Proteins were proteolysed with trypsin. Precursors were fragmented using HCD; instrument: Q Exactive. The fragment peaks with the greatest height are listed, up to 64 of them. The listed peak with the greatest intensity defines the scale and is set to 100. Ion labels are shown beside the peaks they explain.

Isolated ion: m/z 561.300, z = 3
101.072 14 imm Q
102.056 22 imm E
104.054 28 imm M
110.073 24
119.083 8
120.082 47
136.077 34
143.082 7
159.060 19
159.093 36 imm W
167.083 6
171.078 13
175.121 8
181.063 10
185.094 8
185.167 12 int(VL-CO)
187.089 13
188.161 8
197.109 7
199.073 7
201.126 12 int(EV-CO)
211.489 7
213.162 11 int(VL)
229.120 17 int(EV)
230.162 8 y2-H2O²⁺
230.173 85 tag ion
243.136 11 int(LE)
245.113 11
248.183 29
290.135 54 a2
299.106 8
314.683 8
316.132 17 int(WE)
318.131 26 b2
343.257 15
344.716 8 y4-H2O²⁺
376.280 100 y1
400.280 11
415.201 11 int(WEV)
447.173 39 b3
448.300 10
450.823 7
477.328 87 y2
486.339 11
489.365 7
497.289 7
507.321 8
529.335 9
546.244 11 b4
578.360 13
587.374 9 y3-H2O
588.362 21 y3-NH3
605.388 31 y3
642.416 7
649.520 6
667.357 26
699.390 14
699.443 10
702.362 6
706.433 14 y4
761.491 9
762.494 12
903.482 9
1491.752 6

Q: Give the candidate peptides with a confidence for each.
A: MWEVLESTTQTK[+229.1629]
Confidence in the match: very strong, 99%